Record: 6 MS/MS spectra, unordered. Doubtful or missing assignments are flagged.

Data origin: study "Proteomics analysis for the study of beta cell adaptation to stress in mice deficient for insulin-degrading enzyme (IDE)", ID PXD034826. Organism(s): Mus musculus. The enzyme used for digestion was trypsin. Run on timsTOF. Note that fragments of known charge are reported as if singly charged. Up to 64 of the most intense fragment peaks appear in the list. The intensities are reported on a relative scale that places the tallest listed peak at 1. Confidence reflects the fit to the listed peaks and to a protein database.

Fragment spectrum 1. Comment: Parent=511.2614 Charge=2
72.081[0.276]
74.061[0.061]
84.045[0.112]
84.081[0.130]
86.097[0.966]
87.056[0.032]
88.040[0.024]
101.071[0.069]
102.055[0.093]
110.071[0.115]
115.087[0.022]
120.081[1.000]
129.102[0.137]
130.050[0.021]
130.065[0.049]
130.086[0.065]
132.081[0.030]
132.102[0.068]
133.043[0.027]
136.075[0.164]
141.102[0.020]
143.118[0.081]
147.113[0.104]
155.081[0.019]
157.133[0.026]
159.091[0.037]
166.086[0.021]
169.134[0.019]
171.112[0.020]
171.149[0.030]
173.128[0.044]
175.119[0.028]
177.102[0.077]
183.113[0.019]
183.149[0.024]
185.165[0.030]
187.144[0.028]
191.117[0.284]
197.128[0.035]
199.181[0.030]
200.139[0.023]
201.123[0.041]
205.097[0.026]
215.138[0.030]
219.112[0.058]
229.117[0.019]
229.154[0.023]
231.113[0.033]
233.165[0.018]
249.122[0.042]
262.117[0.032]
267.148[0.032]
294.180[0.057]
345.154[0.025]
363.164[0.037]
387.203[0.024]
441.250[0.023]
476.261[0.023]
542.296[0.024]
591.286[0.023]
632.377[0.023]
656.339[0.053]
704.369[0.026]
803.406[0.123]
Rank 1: AFFNTFFK - very likely, 95%
Mods: none; Molecular formula: C53H68N10O11; Explained intensity: 42%; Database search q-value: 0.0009; Measured neutral mass: 1020.508 Da
Fragment matches: immonium T = 74.061; immonium K-17 = 84.081; immonium N = 87.056; immonium F = 120.081; y1-18 = 129.102; y1-17 = 130.086; y1 = 147.113; a2 = 191.117; b2 = 219.112; y2 = 294.180; FNT-18 internal = 345.154; FNT internal = 363.164; y3 = 441.250; y4 = 542.296; y5 = 656.339; y6 = 803.406

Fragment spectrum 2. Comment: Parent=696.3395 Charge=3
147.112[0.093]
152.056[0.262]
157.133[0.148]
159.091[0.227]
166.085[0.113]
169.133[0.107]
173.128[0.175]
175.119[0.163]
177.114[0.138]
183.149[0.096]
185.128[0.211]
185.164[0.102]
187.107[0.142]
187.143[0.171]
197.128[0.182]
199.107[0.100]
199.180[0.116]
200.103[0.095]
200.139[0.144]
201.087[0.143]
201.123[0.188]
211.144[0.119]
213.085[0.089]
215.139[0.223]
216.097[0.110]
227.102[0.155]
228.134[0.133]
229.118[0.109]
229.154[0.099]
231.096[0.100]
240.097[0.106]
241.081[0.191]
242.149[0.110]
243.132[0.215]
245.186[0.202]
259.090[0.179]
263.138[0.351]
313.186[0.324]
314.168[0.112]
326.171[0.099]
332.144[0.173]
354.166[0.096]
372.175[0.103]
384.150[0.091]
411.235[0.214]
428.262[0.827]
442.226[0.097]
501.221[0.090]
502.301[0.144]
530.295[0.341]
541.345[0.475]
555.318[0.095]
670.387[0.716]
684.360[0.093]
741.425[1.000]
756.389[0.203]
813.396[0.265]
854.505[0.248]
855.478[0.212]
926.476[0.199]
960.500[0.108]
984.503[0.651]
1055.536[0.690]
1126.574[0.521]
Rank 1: IAQLEEELEEEQGNTELI - very likely, 90%
Mods: none; Molecular formula: C88H143N21O37; Explained intensity: 18%; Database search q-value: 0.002; Measured neutral mass: 2085.997 Da
Fragment matches: a2 = 157.133; b2 = 185.128; y2 = 245.186; b3 = 313.186; b5 = 555.318; b6 = 684.360; y7-18 = 756.389; b7 = 813.396; b8 = 926.476; b9 = 1055.536

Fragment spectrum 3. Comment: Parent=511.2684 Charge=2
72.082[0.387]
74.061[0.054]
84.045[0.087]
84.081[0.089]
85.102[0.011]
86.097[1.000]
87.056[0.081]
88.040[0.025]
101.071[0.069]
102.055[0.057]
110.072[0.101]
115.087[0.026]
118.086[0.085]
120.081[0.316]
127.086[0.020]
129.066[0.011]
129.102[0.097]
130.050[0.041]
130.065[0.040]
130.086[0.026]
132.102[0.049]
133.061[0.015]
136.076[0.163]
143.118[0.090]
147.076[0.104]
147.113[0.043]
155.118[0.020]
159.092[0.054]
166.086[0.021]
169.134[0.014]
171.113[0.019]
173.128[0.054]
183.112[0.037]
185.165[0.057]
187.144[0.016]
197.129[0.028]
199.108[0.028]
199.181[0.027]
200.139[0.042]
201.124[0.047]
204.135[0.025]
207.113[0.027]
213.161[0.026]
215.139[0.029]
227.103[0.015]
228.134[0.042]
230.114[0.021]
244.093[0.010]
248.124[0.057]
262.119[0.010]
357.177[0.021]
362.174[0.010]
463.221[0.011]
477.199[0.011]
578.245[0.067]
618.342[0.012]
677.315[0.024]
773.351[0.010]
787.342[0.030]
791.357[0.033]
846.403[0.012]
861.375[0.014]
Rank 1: TPYTDVNIV - likely, 80%
Measured neutral mass: 1020.522 Da
Fragment matches: immonium V = 72.082; a1 = 74.061; immonium L/I = 86.097; immonium N = 87.056; immonium D = 88.040; y1 = 118.086; immonium Y = 136.076; a2 = 171.113; b2 = 199.108; NI-28 internal = 200.139; y2-18 = 213.161; NI internal = 228.134; b3 = 362.174; b4 = 463.221; PYTD internal = 477.199; b5 = 578.245; b6 = 677.315; b7-18 = 773.351; b7 = 791.357

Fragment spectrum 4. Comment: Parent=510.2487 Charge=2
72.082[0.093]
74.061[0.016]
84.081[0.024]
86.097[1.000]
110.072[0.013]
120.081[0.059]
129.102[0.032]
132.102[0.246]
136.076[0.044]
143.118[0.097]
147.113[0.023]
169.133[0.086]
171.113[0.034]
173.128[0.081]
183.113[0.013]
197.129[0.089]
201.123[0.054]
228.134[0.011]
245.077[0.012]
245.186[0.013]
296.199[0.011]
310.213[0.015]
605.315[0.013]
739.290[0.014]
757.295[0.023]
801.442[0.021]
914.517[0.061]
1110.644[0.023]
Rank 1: GLGTDEDSIL - long shot, 30%; GLGTDEDSLI - long shot, 30%
Measured neutral mass: 1018.483 Da
Fragment matches, assuming the first: immonium T = 74.061; immonium L/I = 86.097; y1 = 132.102; a2 = 143.118; b2 = 171.113; SI-28 internal = 173.128; SI-18 internal = 183.113; SI internal = 201.123; b3 = 228.134; DE internal = 245.077; y2 = 245.186; b8-18 = 757.295

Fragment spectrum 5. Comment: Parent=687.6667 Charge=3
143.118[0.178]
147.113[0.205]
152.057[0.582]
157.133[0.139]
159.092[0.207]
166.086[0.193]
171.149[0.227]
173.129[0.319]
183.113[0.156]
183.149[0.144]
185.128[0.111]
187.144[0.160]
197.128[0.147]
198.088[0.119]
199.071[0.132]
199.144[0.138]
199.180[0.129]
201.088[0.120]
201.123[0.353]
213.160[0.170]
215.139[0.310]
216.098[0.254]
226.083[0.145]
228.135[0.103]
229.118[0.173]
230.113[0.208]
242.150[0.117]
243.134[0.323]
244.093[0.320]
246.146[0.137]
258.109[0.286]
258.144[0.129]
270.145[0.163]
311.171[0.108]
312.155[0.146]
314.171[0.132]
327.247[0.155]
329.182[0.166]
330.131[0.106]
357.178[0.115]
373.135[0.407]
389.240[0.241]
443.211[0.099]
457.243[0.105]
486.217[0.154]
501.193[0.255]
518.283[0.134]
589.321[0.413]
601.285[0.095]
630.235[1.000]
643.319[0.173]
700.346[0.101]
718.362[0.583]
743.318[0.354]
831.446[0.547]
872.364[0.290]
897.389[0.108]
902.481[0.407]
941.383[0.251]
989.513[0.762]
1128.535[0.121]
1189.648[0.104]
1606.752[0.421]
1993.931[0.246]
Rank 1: (+57.02)-AEDQELESLSAIEAELEK - likely, 70%
Measured neutral mass: 2059.978 Da
Fragment matches: y1 = 147.113; AI-28 internal = 157.133; SL-28 internal = 173.129; SL-18 internal = 183.113; AI internal = 185.128; EA internal = 201.088; SL internal = 201.123; EL-28 internal = 215.139; DQ-28 internal = 216.098; a2 = 230.113; EL internal = 243.134; DQ internal = 244.093; b2 = 258.109; y2-18 = 258.144; AIE internal = 314.171; EAE internal = 330.131; b3 = 373.135; y3 = 389.240; IEAE internal = 443.211; DQEL internal = 486.217; b4 = 501.193; y4 = 518.283; y5 = 589.321; b5 = 630.235; y6-18 = 700.346; y6 = 718.362; b6 = 743.318; y7 = 831.446; b7 = 872.364; y8 = 902.481; b8-18 = 941.383; y9 = 989.513

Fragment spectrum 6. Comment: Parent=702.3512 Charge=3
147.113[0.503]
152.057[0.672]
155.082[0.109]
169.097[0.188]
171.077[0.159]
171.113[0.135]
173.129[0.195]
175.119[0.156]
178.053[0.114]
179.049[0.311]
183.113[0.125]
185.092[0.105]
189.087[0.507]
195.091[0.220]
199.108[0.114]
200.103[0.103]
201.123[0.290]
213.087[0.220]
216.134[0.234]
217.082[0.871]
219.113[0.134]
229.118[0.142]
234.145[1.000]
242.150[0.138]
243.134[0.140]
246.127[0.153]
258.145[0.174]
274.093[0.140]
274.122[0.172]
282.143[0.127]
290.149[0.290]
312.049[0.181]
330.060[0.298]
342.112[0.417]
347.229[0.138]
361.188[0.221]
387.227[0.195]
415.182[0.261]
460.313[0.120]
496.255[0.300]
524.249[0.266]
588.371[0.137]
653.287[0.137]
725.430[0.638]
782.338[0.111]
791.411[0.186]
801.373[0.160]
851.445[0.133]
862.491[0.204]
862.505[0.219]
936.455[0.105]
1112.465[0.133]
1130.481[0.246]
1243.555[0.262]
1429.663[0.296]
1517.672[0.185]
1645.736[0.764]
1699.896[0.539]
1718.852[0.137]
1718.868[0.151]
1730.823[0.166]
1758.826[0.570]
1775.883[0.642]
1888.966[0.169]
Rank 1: SEIGHEEFSNIHHQLISK - near certain, 99%
Mods: none; Molecular formula: C92H141N27O30; Explained intensity: 59%; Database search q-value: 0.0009; Measured neutral mass: 2104.032 Da
Fragment matches: y1 = 147.113; IG internal = 171.113; IS-28 internal = 173.129; IS-18 internal = 183.113; a2 = 189.087; IS internal = 201.123; y2-18 = 216.134; b2 = 217.082; y2 = 234.145; QL internal = 242.150; EI internal = 243.134; y3 = 347.229; y4 = 460.313; a5 = 496.255; b5 = 524.249; y5 = 588.371; b6 = 653.287; y6 = 725.430; b7 = 782.338; y13^2 = 791.411; y7 = 862.491; b16^2 = 936.455; b10-18 = 1112.465; b10 = 1130.481; b11 = 1243.555; b13 = 1517.672; b14 = 1645.736; y14 = 1718.868; a15 = 1730.823; b15 = 1758.826; y15 = 1775.883; y16 = 1888.966